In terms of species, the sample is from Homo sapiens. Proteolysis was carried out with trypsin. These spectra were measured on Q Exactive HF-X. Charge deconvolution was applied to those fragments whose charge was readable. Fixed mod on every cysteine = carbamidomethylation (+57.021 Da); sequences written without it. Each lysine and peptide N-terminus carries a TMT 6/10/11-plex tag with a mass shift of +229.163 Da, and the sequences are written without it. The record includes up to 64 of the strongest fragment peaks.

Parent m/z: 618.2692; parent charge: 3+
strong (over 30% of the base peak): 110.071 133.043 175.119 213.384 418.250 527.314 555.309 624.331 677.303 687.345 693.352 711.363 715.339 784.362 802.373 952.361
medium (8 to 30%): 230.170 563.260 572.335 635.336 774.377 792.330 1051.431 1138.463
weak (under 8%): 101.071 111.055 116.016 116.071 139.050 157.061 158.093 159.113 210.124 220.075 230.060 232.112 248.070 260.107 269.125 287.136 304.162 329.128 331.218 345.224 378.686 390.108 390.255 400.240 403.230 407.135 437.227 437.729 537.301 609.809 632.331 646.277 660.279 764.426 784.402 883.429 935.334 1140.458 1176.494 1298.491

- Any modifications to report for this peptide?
  No modification to report.

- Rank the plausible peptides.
  TSHCSVCDNCVER
Estimated probability: 99%
Next best: none in contention

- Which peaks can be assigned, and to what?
  a3: 527.314
b3: 555.309
y7: 952.361
C(cam) immonium: 133.043
b4: 715.339
a4: 687.345
b2: 418.250
y5: 677.303
H immonium: 110.071
y1: 175.119
b5-H2O: 784.362
b5: 802.373
y6: 792.330
y9: 1138.463
y8: 1051.431
a5: 774.377
cleaved tag: 230.170
y4: 563.260
y10: 1298.491
b2-H2O: 400.240
y1-NH3: 158.093
b1: 331.218
y2: 304.162
int. CDN: 390.108
int. CS: 248.070
y5-NH3: 660.279
int. CS-H2O: 230.060
a2: 390.255
b6-H2O: 883.429
y7-NH3: 935.334
b3-H2O: 537.301
int. CS-CO: 220.075
y2-NH3: 287.136
b8: 1176.494
y3: 403.230
int. VC-CO: 232.112
int. VC: 260.107

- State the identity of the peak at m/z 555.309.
  For m/z 555.309, the assignment is b3: the first 3 residues (TSH), charge 1+.